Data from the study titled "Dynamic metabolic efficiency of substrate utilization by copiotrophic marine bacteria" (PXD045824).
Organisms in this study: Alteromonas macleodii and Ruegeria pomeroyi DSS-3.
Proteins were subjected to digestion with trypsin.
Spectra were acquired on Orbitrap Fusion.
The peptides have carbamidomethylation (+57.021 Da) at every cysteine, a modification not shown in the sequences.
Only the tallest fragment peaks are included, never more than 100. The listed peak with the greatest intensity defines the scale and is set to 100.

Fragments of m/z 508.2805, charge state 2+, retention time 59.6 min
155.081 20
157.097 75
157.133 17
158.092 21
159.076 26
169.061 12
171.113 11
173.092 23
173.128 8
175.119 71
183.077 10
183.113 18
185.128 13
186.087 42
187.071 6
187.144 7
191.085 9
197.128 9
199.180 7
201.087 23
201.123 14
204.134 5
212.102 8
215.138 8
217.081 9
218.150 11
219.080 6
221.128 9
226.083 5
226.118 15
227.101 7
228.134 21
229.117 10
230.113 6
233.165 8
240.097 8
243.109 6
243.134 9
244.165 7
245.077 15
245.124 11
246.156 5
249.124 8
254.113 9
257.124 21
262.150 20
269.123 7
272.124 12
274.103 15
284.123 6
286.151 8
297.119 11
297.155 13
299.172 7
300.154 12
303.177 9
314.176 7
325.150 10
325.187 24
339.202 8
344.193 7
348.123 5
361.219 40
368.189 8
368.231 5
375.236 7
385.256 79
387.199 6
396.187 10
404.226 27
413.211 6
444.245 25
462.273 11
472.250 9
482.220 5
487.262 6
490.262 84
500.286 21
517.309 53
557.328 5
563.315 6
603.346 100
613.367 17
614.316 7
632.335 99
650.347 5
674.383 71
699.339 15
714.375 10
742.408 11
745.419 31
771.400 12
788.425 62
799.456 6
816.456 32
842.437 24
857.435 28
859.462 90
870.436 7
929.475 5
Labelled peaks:
175.119	y1
262.150	y2
361.219	y3
490.262	y4
603.346	y5
674.383	y6
788.425	y7
859.462	y8
157.097	b2
228.134	b3
413.211	b5
158.092	y1-NH3
245.124	y2-NH3
344.193	y3-NH3
472.250	y4-H2O
771.400	y7-NH3
842.437	y8-NH3
325.150	b4-NH3
396.187	b5-NH3
257.124	internal-ANA
299.172	internal-NAL
Best match: GVANALEVSR
P(correct): 99%
PTMs: none
Formula: C42H74N14O15
Calculated mass: 1014.5458 Da
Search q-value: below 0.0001
Protein's organism: Ruegeria pomeroyi
Measured neutral mass: 1014.546 Da